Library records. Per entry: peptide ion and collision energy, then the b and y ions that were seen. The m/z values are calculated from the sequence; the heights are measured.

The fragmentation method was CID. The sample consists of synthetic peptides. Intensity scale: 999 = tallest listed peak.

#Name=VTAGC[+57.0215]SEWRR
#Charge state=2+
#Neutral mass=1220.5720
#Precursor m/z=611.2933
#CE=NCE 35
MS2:
175.119 <125> [y1] 201.123 <125> [b2]
329.182 <31> [b4] 331.220 <31> [y2]
367.191 <62> [y5++] 447.206 <94> [y6++]
475.717 <219> [y7++] 489.213 <94> [b5]
511.235 <500> [y8++] 517.299 <999> [y3]
524.237 <31> [b9++] 561.759 <250> [y9++]
576.245 <62> [b6] 646.342 <31> [y4]
705.287 <156> [b7] 733.374 <94> [y5]
891.367 <94> [b8] 950.426 <62> [y7]
1021.463 <94> [y8] 1047.468 <687> [b9]

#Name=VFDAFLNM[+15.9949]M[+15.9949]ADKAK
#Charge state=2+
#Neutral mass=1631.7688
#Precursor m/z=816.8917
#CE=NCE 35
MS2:
346.245 <91> [y3] 362.171 <91> [b3]
413.694 <30> [y7++] 433.208 <91> [b4]
461.272 <45> [y4] 532.309 <61> [y5]
580.277 <76> [b5] 600.791 <91> [y10++]
636.310 <182> [y11++] 679.344 <61> [y6]
693.823 <257> [y12++] 708.320 <76> [b12++]
743.839 <106> [b13++] 767.357 <197> [y13++]
807.404 <999> [b7] 826.380 <45> [y7]
940.423 <197> [y8] 954.439 <30> [b8]
1053.507 <166> [y9] 1101.474 <121> [b9]
1172.511 <30> [b10] 1200.575 <91> [y10]
1271.612 <30> [y11] 1287.538 <91> [b11]
1386.639 <45> [y12] 1415.633 <45> [b12]
1486.671 <91> [b13]

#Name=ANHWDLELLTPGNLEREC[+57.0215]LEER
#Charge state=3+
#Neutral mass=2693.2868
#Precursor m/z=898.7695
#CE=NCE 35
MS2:
304.162 <40> [y2] 323.146 <30> [b3]
496.235 <30> [y7++] 509.226 <40> [b4]
560.756 <10> [y8++] 597.301 <10> [b10++]
617.298 <20> [y9++] 624.253 <50> [b5]
674.320 <20> [y10++] 702.830 <40> [y11++]
706.319 <20> [y5] 731.360 <30> [b13++]
737.337 <70> [b6] 751.357 <320> [y12++]
801.881 <400> [y13++] 835.361 <20> [y6]
852.423 <40> [b15++] 858.423 <350> [y14++]
866.379 <180> [b7] 914.965 <340> [y15++]
979.463 <430> [b8] 991.463 <20> [y7]
994.995 <30> [b17++] 1036.028 <460> [y17++]
1092.547 <90> [b9] 1093.542 <999> [y18++]
1131.552 <20> [b19++] 1186.581 <559> [y19++]
1193.595 <70> [b10] 1196.073 <70> [b20++]
1255.111 <90> [y20++] 1260.595 <40> [b21++]

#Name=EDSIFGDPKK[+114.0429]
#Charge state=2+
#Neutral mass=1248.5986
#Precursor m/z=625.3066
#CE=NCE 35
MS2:
245.077 <10> [b2] 261.156 <60> [y1]
332.109 <50> [b3] 389.251 <10> [y2]
403.214 <20> [y6++] 445.193 <70> [b4]
459.756 <20> [y7++] 486.303 <999> [y3]
503.272 <80> [y8++] 560.785 <40> [y9++]
592.261 <80> [b5] 601.330 <80> [y4]
649.283 <10> [b6] 658.352 <460> [y5]
764.310 <310> [b7] 805.420 <599> [y6]
918.504 <30> [y7] 989.457 <30> [b9]
1005.536 <20> [y8] 1120.563 <50> [y9]

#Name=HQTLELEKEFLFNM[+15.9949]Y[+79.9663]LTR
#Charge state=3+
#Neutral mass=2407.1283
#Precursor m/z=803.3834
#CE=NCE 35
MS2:
266.125 <100> [b2] 276.167 <30> [y2]
305.153 <20> [b5++] 367.172 <20> [b3]
389.251 <40> [y3] 390.162 <30> [y5++]
426.217 <50> [b7++] 447.183 <40> [y6++]
480.257 <50> [b4] 490.264 <30> [b8++]
520.717 <50> [y7++] 554.785 <90> [b9++]
577.259 <70> [y8++] 609.299 <170> [b5]
628.320 <140> [b10++] 632.280 <130> [y4]
650.793 <50> [y9++] 684.862 <120> [b11++]
715.315 <140> [y10++] 722.383 <200> [b6]
758.396 <240> [b12++] 779.316 <320> [y5]
815.417 <60> [b13++] 843.883 <90> [y12++]
851.426 <330> [b7] 888.935 <30> [b14++]
893.359 <320> [y6] 900.426 <140> [y13++]
964.947 <40> [y14++] 979.521 <70> [b8]
1010.450 <40> [b15++] 1021.489 <220> [y15++]
1040.427 <619> [y7] 1066.992 <20> [b16++]
1072.013 <999> [y16++] 1108.563 <60> [b9]
1117.516 <60> [b17++] 1136.042 <120> [y17++]
1153.511 <190> [y8] 1255.632 <30> [b10]
1300.580 <100> [y9] 1368.716 <20> [b11]
1429.622 <30> [y10] 1515.784 <10> [b12]
1557.717 <10> [y11]

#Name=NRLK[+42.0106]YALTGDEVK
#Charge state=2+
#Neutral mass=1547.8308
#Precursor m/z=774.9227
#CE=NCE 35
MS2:
246.181 <100> [y2] 271.151 <50> [b2]
324.664 <20> [y6++] 375.224 <110> [y3]
381.206 <20> [y7++] 384.235 <40> [b3]
394.724 <40> [b6++] 416.724 <40> [y8++]
451.266 <70> [b7++] 490.251 <40> [y4]
498.256 <40> [y9++] 501.790 <150> [b8++]
530.301 <30> [b9++] 547.272 <250> [y5]
554.341 <220> [b4] 583.309 <40> [y10++]
587.814 <230> [b10++] 648.320 <250> [y6]
652.336 <70> [b11++] 701.870 <180> [b12++]
717.404 <300> [b5] 717.901 <70> [y12++]
761.404 <170> [y7] 788.441 <340> [b6]
832.441 <190> [y8] 901.525 <719> [b7]
995.504 <160> [y9] 1002.573 <490> [b8]
1059.595 <140> [b9] 1165.610 <60> [y10]
1174.621 <759> [b10] 1278.694 <110> [y11]
1303.664 <999> [b11] 1402.733 <839> [b12]

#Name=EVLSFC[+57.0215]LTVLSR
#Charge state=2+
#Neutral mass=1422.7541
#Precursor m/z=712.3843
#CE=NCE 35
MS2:
229.118 <102> [b2] 262.151 <102> [y2]
342.202 <61> [b3] 375.235 <285> [y3]
429.234 <82> [b4] 474.303 <265> [y4]
498.271 <143> [y8++] 541.787 <102> [y9++]
575.351 <918> [y5] 576.303 <999> [b5]
598.329 <571> [y10++] 647.863 <265> [y11++]
688.435 <632> [y6] 736.333 <102> [b6]
848.466 <571> [y7] 849.417 <245> [b7]
950.465 <82> [b8] 995.534 <245> [y8]
1049.534 <143> [b9] 1082.566 <347> [y9]
1162.618 <102> [b10] 1195.650 <102> [y10]
1249.650 <82> [b11]

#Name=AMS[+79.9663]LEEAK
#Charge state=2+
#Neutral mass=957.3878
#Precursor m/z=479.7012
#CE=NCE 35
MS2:
147.113 <60> [y1] 203.085 <240> [b2]
218.150 <240> [y2] 295.163 <10> [y5++]
347.193 <190> [y3] 370.083 <150> [b3]
378.662 <60> [y6++] 444.183 <260> [y7++]
589.319 <230> [y5] 612.210 <70> [b5]
741.253 <50> [b6] 756.318 <999> [y6]
812.290 <80> [b7] 887.358 <20> [y7]

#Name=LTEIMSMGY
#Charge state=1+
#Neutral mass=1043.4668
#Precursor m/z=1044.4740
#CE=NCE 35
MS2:
344.182 <80> [b3] 370.143 <30> [y3]
457.266 <130> [b4] 588.216 <360> [y5]
675.338 <390> [b6] 701.300 <120> [y6]
806.379 <569> [b7] 830.342 <50> [y7]
863.400 <999> [b8]

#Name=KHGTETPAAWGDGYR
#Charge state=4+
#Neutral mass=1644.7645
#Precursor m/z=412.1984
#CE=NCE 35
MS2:
175.119 <30> [y1] 185.096 <20> [b5+++]
255.619 <90> [y4++] 284.130 <130> [y5++]
298.487 <10> [b9+++] 327.664 <20> [b6++]
338.182 <30> [y2] 360.514 <999> [b10+++]
376.190 <40> [b7++] 377.169 <170> [y6++]
379.521 <180> [b11+++] 395.204 <190> [y3]
417.863 <20> [b12+++] 436.870 <20> [b13+++]
447.227 <729> [b9++] 496.733 <10> [y9++]
506.564 <20> [y14+++] 510.231 <190> [y4]
540.267 <290> [b10++] 567.252 <340> [y5]
568.778 <190> [b11++] 626.291 <20> [b12++]
654.321 <20> [b6]

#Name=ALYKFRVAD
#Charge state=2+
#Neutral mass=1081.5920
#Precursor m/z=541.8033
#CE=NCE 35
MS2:
185.128 <70> [b2] 205.082 <20> [y2]
304.150 <20> [y3] 348.192 <50> [b3]
368.211 <90> [y6++] 390.232 <110> [b6++]
439.766 <80> [b7++] 449.743 <999> [y7++]
460.251 <130> [y4] 475.285 <170> [b8++]
476.287 <10> [b4] 506.285 <180> [y8++]
607.320 <829> [y5] 623.355 <40> [b5]
735.415 <360> [y6] 779.456 <30> [b6]
878.525 <20> [b7] 898.478 <310> [y7]

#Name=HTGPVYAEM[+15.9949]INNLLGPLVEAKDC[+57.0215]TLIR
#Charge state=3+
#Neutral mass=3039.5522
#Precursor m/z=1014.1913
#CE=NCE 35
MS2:
401.287 <20> [y3] 453.247 <20> [y7++]
488.766 <59> [y8++] 492.257 <59> [b5]
501.721 <20> [b9++] 502.335 <39> [y4]
553.287 <39> [y9++] 602.821 <59> [y10++]
615.285 <20> [b11++] 655.320 <118> [b6]
659.363 <39> [y11++] 662.365 <372> [y5]
672.306 <118> [b12++] 707.890 <588> [y12++]
726.357 <59> [b7] 728.848 <255> [b13++]
736.401 <431> [y13++] 777.392 <392> [y6]
785.390 <78> [b14++] 792.943 <313> [y14++]
813.901 <59> [b15++] 849.485 <98> [y15++]
855.400 <118> [b8] 862.427 <78> [b16++]
905.487 <255> [y7] 906.506 <176> [y16++]
918.969 <118> [b17++] 963.527 <215> [y17++]
968.503 <255> [b18++] 976.524 <392> [y8]
1002.435 <450> [b9] 1020.070 <20> [y18++]
1033.025 <20> [b19++] 1093.587 <196> [y19++]
1105.567 <509> [y9] 1115.519 <118> [b10]
1132.591 <39> [b21++] 1158.109 <255> [y20++]
1190.104 <235> [b22++] 1193.627 <333> [y21++]
1204.635 <215> [y10] 1229.562 <59> [b11]
1270.120 <59> [b23++] 1275.159 <196> [y22++]
1317.719 <39> [y11] 1320.643 <59> [b24++]
1324.693 <59> [y23++] 1343.605 <118> [b12]
1373.219 <137> [y24++] 1377.186 <59> [b25++]
1401.730 <999> [y25++] 1414.772 <353> [y12]
1433.728 <98> [b26++] 1452.254 <78> [y26++]
1456.689 <176> [b13] 1471.794 <627> [y13]
1569.773 <176> [b14] 1584.878 <196> [y14]
1626.794 <137> [b15] 1836.931 <20> [b17]

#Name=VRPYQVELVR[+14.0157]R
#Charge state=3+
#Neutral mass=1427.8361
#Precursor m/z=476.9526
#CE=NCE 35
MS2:
175.119 <100> [y1] 222.656 <20> [y3++]
256.177 <110> [b2] 279.198 <220> [y4++]
322.679 <110> [b5++] 343.719 <30> [y5++]
345.236 <30> [y2] 353.230 <10> [b3]
372.214 <60> [b6++] 393.253 <40> [y6++]
436.735 <60> [b7++] 444.304 <80> [y3]
457.283 <110> [y7++] 493.277 <30> [b8++]
516.293 <40> [b4] 538.814 <30> [y8++]
542.811 <20> [b9++] 557.388 <50> [y4]
587.341 <999> [y9++] 627.870 <300> [b10++]
644.352 <130> [b5] 686.431 <30> [y5]
743.420 <50> [b6] 872.462 <110> [b7]
985.547 <20> [b8] 1084.615 <30> [b9]